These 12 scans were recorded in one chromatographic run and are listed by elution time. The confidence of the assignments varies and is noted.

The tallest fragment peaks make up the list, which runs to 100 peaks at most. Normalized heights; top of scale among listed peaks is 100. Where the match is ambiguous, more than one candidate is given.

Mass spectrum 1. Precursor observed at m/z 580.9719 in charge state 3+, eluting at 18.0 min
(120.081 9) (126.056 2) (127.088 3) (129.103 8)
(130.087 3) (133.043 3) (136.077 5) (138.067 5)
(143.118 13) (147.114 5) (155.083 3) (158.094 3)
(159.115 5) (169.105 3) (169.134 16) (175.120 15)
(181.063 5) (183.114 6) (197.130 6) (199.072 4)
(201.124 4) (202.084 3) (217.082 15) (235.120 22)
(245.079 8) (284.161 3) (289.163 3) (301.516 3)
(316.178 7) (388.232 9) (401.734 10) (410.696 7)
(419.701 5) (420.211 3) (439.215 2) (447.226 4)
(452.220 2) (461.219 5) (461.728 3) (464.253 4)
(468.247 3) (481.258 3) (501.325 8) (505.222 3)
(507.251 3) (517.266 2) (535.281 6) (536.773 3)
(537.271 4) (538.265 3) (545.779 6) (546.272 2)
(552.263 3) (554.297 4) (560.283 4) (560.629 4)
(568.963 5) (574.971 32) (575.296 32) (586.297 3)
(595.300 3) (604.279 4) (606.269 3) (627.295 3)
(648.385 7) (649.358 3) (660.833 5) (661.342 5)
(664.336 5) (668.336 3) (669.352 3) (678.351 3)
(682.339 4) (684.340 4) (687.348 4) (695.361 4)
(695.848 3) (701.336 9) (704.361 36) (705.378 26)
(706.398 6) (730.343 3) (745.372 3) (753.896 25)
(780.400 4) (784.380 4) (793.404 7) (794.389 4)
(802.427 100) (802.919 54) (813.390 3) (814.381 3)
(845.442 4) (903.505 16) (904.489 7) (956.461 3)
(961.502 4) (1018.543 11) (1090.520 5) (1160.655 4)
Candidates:
1. HPVSC(cam)K(me)DTPGFIVNR, probability 0.90
Modifications: carbamidomethylation on C5 and methylation on K6; Chemical formula: C76H121N23O22S; Backbone bonds with an ion: 11 of 14; Protein's organism: Homo sapiens; Order taken from the database: S4-C5, P9-G10, F11-I12
Peaks accounted for:
imm F 120.081
internal PG-CO 127.088
imm C(cam) 133.043
internal PG 155.083
y1-NH3 158.094
internal PV-CO 169.134
y1 175.120
internal PV 197.130
internal DT-H2O 199.072
internal DT 217.082
b2 235.120
internal PVS 284.161
y2 289.163
b3-H2O 316.178
y3 388.232
y7++ 401.734
b7-H2O++ 410.696
b7++ 419.701
b8-H2O++ 461.219
y14+++ 535.281
precursor-H2O+++ 574.971
precursor-NH3+++ 575.296
y5 648.385
b12-H2O++ 668.336
y12-H2O++ 695.361
y12-NH3++ 695.848
internal PVSC(cam)K(me)D 701.336
y12++ 704.361
y13-NH3++ 745.372
y13++ 753.896
y14++ 802.427
y8 903.505
y9 1018.543
y10 1160.655

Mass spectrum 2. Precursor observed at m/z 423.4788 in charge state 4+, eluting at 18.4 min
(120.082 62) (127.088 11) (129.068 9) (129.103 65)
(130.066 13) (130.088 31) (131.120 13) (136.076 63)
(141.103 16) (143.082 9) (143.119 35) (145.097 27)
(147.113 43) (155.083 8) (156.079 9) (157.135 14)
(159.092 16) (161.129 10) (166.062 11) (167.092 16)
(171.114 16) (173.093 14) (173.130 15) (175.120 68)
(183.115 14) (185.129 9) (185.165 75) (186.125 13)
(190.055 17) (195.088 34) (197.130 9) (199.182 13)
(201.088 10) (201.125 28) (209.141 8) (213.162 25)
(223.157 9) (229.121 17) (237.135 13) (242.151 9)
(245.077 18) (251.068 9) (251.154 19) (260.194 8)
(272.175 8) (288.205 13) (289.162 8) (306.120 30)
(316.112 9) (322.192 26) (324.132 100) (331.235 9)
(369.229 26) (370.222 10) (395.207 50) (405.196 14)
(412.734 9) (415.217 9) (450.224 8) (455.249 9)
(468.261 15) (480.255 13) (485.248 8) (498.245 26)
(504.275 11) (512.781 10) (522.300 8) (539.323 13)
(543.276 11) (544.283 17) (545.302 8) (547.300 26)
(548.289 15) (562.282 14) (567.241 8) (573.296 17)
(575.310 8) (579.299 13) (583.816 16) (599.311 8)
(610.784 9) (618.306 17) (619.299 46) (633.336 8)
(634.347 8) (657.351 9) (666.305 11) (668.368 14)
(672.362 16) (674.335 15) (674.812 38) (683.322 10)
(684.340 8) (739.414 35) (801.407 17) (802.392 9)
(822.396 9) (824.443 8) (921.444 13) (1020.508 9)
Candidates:
1. IVLQNGAH(cam)EVFNHR, probability 0.75
Peaks accounted for:
imm F 120.082
y1 175.120
a2 185.165
b2 213.162
y13++++ 395.207
y7++ 498.245
y9++ 562.282
y4 573.296
y10-NH3++ 610.784
y10++ 619.299
b11++ 633.336
y5 672.362
y11-H2O++ 674.335
y11-NH3++ 674.812
y11++ 683.322
y6 801.407

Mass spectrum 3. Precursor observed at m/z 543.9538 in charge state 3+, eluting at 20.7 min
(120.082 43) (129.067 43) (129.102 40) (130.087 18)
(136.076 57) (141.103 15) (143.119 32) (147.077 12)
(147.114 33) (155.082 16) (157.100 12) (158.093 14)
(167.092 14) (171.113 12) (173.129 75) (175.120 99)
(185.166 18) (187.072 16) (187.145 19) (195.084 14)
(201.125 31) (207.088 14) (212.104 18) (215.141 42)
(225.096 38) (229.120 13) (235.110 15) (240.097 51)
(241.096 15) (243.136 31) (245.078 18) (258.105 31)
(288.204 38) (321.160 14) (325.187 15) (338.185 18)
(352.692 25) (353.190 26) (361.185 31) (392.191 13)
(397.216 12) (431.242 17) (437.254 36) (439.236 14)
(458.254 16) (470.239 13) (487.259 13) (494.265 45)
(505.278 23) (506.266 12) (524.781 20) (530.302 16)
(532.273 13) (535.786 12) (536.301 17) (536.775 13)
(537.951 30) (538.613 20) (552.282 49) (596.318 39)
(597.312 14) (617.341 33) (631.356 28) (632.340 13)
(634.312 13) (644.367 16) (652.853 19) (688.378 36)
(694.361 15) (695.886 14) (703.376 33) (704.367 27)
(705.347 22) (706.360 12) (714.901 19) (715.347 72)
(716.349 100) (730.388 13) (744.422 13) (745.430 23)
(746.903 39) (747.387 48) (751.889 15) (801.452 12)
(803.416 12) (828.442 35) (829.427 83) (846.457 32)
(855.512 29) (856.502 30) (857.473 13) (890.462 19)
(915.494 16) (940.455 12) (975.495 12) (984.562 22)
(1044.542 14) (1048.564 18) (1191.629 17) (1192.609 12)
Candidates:
1. HSTIFENLANK(me)ADR, probability 0.85
Modifications: methylation on K11; Chemical formula: C70H112N22O23; Backbone bonds with an ion: 11 of 13; Protein's organism: Homo sapiens; Order taken from the database: N10-K11, A12-D13
Peaks accounted for:
imm F 120.082
y1-NH3 158.093
y1 175.120
b2-H2O 207.088
b2 225.096
y3 361.185
b4 439.236
y8++ 458.254
precursor-H2O+++ 537.951
y10++ 596.318
y5 617.341
y11++ 652.853
y6 688.378
y12-H2O++ 694.361
y12++ 703.376
b6 715.347
y13++ 746.903
y7 801.452
y8 915.494
y9 1044.542
y10 1191.629

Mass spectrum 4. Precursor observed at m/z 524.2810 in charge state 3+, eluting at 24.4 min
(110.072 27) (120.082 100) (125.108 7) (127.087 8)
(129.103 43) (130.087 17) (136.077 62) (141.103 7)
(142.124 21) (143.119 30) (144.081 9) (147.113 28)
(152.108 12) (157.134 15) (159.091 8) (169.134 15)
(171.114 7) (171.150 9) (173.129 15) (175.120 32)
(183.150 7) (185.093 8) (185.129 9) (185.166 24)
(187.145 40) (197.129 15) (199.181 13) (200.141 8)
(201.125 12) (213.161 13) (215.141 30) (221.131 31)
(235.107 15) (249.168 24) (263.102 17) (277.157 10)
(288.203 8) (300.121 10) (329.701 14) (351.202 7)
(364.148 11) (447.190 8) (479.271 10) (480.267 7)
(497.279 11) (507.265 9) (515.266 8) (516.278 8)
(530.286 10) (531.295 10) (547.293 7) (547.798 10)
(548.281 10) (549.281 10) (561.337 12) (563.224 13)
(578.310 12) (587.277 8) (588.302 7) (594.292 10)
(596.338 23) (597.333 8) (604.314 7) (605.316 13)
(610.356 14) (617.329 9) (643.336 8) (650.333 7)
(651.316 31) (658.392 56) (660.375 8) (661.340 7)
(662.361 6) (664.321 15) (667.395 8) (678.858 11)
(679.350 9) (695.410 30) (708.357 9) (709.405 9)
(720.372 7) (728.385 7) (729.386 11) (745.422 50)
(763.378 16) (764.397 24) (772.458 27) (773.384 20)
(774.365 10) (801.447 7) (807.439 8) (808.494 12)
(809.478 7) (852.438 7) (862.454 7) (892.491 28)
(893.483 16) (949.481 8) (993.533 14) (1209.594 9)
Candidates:
1. LTFDTTFSPNTGK(me)K, probability 0.85
Modifications: methylation on K13; Chemical formula: C71H111N17O23; Backbone bonds with an ion: 9 of 13; Protein's organism: Homo sapiens; Order taken from the database: L1-T2, N10-K13
Peaks accounted for:
imm F 120.082
y1-H2O 129.103
y1-NH3 130.087
y1 147.113
a2 187.145
b2-H2O 197.129
b2 215.141
y6++ 329.701
y9++ 497.279
y10++ 547.798
y5 561.337
y11++ 605.316
y6 658.392
y13-H2O++ 720.372
y7-NH3 728.385
y7 745.422
y8 892.491
y9 993.533

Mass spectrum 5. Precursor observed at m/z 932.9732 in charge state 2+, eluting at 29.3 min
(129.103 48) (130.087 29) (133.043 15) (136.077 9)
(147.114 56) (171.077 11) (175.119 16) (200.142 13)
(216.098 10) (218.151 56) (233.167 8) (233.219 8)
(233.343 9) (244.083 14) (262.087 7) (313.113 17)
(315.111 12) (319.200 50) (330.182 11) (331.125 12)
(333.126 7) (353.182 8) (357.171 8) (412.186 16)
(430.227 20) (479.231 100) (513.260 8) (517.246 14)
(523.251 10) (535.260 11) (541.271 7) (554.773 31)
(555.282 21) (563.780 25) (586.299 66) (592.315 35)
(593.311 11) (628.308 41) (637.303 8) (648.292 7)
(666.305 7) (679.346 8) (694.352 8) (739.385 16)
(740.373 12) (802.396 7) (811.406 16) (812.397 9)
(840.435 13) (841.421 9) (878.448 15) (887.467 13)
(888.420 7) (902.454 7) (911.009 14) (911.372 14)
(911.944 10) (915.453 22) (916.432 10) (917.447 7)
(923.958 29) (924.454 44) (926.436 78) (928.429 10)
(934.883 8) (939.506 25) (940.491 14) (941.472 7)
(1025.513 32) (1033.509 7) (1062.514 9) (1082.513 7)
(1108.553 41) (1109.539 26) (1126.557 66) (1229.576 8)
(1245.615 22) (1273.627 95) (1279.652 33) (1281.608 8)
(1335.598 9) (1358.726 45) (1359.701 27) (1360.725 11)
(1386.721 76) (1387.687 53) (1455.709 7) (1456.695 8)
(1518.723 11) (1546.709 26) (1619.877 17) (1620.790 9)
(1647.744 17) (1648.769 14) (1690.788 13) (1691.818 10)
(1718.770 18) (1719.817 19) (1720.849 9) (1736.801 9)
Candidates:
1. (fo)-SQSVRPGADVTFIC(cam)TAK, probability 0.85
Modifications: formylation on the N-terminus and carbamidomethylation on C14; Chemical formula: C79H129N23O27S; Backbone bonds with an ion: 12 of 16; Protein's organism: Homo sapiens; Order taken from the database: S1-S3, V4-R5, P6-G7
Peaks accounted for:
y1-H2O 129.103
y1-NH3 130.087
imm C(cam) 133.043
y1 147.114
y2-H2O 200.142
a2 216.098
y2 218.151
internal C(cam)T 262.087
b3-H2O 313.113
y3 319.200
b3 331.125
internal C(cam)TA 333.126
b4-H2O 412.186
y4 479.231
b10++ 513.260
b11-H2O++ 554.773
b11++ 563.780
b5 586.299
y5 592.315
b12-H2O++ 628.308
y6 739.385
b7 740.373
b8 811.406
y7 840.435
precursor-H2O++ 923.958
precursor-NH3++ 924.454
b9 926.436
y8 939.506
b10 1025.513
b11-H2O 1108.553
b11-NH3 1109.539
b11 1126.557
b12 1273.627
y12 1279.652
b13 1386.721

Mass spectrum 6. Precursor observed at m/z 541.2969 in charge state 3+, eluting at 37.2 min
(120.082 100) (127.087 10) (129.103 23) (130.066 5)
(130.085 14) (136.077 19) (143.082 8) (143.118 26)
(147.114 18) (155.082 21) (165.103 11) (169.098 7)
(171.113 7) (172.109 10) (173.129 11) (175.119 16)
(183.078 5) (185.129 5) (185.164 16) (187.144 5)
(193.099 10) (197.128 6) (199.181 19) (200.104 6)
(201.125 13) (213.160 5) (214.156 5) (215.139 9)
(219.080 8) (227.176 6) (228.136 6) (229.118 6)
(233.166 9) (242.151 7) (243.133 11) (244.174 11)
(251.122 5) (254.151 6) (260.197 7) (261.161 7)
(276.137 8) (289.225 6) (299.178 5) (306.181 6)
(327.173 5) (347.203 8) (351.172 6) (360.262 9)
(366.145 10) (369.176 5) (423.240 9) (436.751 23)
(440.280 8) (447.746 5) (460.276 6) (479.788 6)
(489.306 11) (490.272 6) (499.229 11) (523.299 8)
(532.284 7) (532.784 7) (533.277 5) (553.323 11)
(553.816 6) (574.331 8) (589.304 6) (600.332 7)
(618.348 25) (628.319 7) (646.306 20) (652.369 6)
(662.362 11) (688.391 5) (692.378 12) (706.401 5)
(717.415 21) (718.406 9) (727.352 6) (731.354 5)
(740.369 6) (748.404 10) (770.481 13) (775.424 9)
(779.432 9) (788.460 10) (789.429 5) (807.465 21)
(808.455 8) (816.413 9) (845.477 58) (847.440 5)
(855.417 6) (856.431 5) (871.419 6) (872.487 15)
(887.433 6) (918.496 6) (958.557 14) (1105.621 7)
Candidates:
1. QAVSMFLGAVEEAK(me)K, probability 0.90
Modifications: methylation on K14; Chemical formula: C72H120N18O22S; Backbone bonds with an ion: 12 of 14; Protein's organism: Homo sapiens; Order taken from the database: Q1-A2, S4-M5
Peaks accounted for:
imm F 120.082
y1-H2O 129.103
y1-NH3 130.085
y1 147.114
a2 172.109
b2-NH3 183.078
b2 200.104
internal GAV 228.136
internal LGA 242.151
y2 289.225
y3 360.262
b4-NH3 369.176
y8++ 423.240
y9++ 479.788
y4 489.306
b5-H2O 499.229
y10++ 553.323
y5-H2O 600.332
y5 618.348
b6-H2O 646.306
y12++ 662.362
y6 717.415
y7 788.460
b8-H2O 816.413
y8 845.477
b9-H2O 887.433
y9 958.557
y10 1105.621

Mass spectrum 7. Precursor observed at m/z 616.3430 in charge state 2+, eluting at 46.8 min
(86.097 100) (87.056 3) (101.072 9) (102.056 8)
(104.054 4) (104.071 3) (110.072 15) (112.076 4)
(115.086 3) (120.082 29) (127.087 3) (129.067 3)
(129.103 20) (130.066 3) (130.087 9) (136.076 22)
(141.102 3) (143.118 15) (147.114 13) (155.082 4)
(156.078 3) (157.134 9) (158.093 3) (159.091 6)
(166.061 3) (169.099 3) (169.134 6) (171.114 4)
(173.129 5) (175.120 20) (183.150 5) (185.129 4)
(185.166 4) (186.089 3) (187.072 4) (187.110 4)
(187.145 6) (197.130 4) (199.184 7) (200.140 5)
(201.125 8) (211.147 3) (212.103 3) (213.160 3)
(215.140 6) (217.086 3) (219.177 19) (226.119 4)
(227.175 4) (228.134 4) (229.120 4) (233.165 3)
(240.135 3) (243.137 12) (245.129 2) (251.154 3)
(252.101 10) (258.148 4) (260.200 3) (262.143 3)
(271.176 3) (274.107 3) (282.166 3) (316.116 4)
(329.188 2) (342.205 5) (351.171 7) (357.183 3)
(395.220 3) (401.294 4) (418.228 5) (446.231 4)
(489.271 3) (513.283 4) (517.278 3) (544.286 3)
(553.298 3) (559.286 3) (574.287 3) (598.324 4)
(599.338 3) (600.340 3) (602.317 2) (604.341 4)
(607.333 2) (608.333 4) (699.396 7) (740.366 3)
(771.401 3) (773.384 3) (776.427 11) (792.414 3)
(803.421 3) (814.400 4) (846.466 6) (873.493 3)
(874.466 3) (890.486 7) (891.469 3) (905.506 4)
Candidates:
1. (fo)-TLVNPANVTFK, probability 0.45
Peaks accounted for:
imm L/I 86.097
imm N 87.056
a1 102.056
imm F 120.082
y1-H2O 129.103
y1-NH3 130.087
y1 147.114
a2 215.140
b2 243.137
b3 342.205
b5 553.298
precursor-H2O++ 607.333
y5 608.333
y7 776.427
y8 890.486

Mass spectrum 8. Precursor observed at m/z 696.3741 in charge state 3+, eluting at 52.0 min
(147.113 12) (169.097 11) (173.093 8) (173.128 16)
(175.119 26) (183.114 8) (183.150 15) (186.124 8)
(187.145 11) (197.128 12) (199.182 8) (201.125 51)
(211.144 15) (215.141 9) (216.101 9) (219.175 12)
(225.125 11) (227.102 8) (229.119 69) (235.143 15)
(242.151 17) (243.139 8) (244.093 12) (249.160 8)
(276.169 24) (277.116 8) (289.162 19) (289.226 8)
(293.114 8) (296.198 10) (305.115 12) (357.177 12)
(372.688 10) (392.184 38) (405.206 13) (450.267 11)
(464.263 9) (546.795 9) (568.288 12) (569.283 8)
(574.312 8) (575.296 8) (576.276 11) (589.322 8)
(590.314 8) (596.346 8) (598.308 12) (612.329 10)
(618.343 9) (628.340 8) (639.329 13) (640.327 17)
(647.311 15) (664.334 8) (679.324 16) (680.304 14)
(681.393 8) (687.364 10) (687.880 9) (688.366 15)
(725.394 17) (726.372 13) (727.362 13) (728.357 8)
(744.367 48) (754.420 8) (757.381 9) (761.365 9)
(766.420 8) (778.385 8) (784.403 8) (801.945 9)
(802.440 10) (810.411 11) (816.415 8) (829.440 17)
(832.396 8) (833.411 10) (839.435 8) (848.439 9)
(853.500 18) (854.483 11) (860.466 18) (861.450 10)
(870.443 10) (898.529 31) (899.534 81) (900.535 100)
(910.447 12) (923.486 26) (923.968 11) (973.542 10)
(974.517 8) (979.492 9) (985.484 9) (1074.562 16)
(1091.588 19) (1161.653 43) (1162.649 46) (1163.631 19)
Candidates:
1. LQNELDNVSTLLEEAEK(me)K, probability 0.85
Modifications: methylation on K17; Chemical formula: C89H151N23O34; Backbone bonds with an ion: 10 of 17; Protein's organism: Homo sapiens; Order taken from the database: L1-Q2, N3-E4, N7-V8, S9-T10, L12-E13, E14-E16
Peaks accounted for:
y1 147.113
y3-NH3++ 201.125
b2-NH3 225.125
b2 242.151
y2 289.226
b5 598.308
y5 618.343
y12++ 687.880
y14++ 801.945
y14++ isotope 802.440
y7 860.466
y16++ 923.486
y8 973.542
y10 1161.653
y10 isotope 1162.649

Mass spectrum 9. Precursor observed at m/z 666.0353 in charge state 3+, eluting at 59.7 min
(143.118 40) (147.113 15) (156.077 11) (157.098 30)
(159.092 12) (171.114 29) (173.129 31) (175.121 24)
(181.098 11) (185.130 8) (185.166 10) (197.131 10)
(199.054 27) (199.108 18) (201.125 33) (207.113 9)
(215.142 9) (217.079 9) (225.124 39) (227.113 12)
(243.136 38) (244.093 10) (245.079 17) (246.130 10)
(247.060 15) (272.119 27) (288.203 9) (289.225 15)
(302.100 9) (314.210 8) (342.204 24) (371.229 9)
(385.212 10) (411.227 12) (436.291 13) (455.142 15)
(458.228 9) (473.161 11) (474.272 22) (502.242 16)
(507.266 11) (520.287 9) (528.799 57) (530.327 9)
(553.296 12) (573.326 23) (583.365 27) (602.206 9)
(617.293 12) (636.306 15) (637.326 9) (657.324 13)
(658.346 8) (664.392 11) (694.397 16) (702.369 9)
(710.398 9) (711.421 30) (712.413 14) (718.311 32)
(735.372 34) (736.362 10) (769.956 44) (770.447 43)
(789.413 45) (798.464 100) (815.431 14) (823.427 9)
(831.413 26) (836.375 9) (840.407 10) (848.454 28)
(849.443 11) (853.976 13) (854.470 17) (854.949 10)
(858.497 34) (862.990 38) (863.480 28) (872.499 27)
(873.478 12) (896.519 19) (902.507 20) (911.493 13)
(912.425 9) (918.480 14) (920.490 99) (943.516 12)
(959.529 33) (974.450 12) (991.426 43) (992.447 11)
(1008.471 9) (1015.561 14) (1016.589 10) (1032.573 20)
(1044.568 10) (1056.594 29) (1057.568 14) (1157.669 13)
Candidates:
1. GVDEGPNGLK(me)LISEVIGER, probability 0.80
Peaks accounted for:
b2 157.098
y1 175.121
y3++ 181.098
b3 272.119
internal DEG 302.100
internal LIS 314.210
internal EVI 342.204
y4 474.272
y5 573.326
y12++ 664.392
y6 702.369
y13-H2O++ 712.413
y14++ 769.956
y7 789.413
y15++ 798.464
y16-H2O++ 853.976
y16-NH3++ 854.470
y16++ 862.990
y8 902.507
b18++ 911.493
y17++ 920.490
y9 1015.561
y10 1157.669

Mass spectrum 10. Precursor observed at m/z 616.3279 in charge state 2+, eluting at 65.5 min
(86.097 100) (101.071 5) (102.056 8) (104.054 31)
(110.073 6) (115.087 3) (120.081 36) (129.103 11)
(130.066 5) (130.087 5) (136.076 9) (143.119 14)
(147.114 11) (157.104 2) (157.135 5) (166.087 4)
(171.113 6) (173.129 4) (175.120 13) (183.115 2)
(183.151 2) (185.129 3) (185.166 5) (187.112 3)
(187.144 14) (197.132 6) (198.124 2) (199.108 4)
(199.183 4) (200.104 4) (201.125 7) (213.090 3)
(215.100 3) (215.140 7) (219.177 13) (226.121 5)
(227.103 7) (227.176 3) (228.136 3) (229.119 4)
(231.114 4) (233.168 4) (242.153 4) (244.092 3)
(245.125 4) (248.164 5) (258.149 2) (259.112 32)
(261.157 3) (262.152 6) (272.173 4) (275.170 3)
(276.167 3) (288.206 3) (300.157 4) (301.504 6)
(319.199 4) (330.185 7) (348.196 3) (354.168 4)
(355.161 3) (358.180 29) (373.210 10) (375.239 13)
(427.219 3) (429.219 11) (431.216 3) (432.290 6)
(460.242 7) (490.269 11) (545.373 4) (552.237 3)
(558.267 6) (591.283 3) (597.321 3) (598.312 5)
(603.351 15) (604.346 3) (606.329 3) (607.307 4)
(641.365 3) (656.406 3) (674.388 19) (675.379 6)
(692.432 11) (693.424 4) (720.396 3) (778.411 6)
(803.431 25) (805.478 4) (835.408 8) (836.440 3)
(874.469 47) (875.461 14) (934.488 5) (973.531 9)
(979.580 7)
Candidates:
1. (fo)-VMVAEALDISR, probability 0.90
Modifications: formylation on the N-terminus; Chemical formula: C52H90N14O18S; Backbone bonds with an ion: 9 of 10; Protein's organism: Homo sapiens; Order taken from the database: V1-M2
Peaks accounted for:
imm L/I 86.097
imm E 102.056
imm M 104.054
internal VA-CO 143.119
internal AL-CO 157.135
internal VA 171.113
internal IS-CO 173.129
y1 175.120
internal IS-H2O 183.115
internal AL 185.129
internal IS 201.125
internal LD 229.119
a2 231.114
y2-NH3 245.125
b2 259.112
y2 262.152
internal VAE 300.157
a3 330.185
b3 358.180
y3 375.239
b4 429.219
y4 490.269
b5 558.267
y5 603.351
y6 674.388
y7 803.431
y8 874.469
y9 973.531

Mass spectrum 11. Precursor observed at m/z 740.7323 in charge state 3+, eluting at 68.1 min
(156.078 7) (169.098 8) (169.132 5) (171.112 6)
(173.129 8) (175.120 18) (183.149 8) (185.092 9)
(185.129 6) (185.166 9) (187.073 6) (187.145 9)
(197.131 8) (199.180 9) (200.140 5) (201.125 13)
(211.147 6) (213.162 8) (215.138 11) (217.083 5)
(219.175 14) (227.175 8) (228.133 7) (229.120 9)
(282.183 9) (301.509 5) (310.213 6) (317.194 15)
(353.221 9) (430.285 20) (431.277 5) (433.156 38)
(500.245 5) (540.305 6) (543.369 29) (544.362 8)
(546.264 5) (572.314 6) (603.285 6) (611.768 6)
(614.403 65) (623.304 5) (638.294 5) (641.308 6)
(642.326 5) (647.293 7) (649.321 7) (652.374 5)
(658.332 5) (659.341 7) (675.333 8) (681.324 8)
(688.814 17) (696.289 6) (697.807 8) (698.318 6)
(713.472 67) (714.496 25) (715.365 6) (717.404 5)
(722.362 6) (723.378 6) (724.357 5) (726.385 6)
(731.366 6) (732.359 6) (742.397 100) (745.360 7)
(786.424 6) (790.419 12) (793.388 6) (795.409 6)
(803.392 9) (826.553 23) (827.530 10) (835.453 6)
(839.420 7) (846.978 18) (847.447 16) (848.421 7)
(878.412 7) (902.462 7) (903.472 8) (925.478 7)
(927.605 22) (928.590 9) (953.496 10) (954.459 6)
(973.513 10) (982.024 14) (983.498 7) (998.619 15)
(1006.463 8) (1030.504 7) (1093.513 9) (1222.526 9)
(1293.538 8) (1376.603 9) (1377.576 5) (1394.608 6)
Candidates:
1. AGEGGGVIQGSASEATLVALLAAR + a sodium ion in place of a proton (+21.982 Da) (site open), probability 0.90
Protein's organism: Homo sapiens
Peaks accounted for:
y1 175.120
y3 317.194
y4 430.285
y5 543.369
y6 614.403
b8-H2O 623.304
y7 713.472
y15++ 726.385
y16++ 790.419
y8 826.553
y17++ 846.978
y9 927.605
y21-NH3++ 973.513
y21++ 982.024
y10 998.619
b14 1222.526
b16-H2O 1376.603
b16-NH3 1377.576
b16 1394.608

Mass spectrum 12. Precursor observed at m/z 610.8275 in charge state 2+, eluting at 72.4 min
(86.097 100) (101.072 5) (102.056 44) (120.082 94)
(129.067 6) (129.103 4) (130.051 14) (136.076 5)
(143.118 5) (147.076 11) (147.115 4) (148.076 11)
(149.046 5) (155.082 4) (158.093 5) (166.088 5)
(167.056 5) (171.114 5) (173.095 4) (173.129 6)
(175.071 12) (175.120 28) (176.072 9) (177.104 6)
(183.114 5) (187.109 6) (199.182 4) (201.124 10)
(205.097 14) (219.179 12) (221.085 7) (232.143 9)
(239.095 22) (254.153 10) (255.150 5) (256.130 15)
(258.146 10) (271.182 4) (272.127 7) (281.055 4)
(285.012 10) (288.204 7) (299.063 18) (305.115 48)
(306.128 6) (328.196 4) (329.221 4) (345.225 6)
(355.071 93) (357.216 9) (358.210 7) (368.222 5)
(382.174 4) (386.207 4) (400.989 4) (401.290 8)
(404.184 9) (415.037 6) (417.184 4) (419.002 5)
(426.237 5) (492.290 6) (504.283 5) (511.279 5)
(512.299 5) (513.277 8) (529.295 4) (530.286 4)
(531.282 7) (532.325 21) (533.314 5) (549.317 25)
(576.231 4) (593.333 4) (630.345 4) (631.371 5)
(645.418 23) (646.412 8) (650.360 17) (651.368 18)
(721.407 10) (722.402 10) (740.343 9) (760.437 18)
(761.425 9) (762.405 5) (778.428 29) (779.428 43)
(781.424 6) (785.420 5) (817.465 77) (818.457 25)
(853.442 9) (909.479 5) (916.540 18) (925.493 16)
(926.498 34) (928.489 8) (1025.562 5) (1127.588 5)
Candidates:
1. (fo)-FEVGDIMLIR, probability 0.85
Modifications: formylation on the N-terminus; Chemical formula: C55H89N13O16S; Backbone bonds with an ion: 9 of 9; Protein's organism: Homo sapiens; Order taken from the database: none
Peaks accounted for:
imm L/I 86.097
imm E 102.056
imm F 120.082
a1 148.076
y1-NH3 158.093
y1 175.120
b1 176.072
y2-NH3 271.182
internal VGD 272.127
y2 288.204
b2 305.115
y3 401.290
b3 404.184
internal GDIM 417.184
y4 532.325
b5 576.231
y5 645.418
y6 760.437
y7 817.465
y8 916.540

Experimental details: This one is from Homo sapiens. Sample details: material: kidney biopsy, formalin-fixed paraffin-embedded; clinical group: focal segmental glomerulosclerosis (children). The sample was digested using trypsin. Note that the data were acquired on Q Exactive HF with HCD fragmentation.